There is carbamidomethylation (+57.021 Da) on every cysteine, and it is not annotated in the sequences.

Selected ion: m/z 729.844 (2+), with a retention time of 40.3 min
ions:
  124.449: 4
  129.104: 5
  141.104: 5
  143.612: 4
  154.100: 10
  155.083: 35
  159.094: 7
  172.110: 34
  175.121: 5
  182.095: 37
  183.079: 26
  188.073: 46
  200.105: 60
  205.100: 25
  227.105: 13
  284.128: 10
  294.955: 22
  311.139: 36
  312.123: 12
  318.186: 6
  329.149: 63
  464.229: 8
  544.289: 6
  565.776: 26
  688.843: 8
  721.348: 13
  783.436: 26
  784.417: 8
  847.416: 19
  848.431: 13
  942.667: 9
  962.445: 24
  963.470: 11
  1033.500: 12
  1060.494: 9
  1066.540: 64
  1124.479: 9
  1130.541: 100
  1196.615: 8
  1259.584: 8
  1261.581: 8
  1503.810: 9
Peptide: QAEPADM[+15.9949]RPEIW, near certain, 99%
Modifications: oxidation on M7
Chemical formula: C63H95N17O21S
Explained intensity: 69%
Source protein: Bcl-2-like protein 11 (BCL2L11, O43521)
Neutral mass: 1457.673 Da
Peak annotations: y9 at 1130.541 | y9-CH4SO at 1066.540 | b3 at 329.149 | b2 at 200.105 | b2-H2O at 182.095 | b3-H2O at 311.139 | a2 at 172.110 | y9(2+) at 565.776 | b2-NH3 at 183.079 | y1 at 205.100 | y7 at 962.445 | y6 at 847.416 | EP internal at 227.105 | b3-NH3 at 312.123 | y8 at 1033.500 | PAD internal at 284.128 | b10-NH3 at 1124.479 | y10 at 1259.584 | immonium W at 159.094 | y2 at 318.186 | y4 at 544.289

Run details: In terms of species, the sample is from Homo sapiens. Dissociation method: HCD.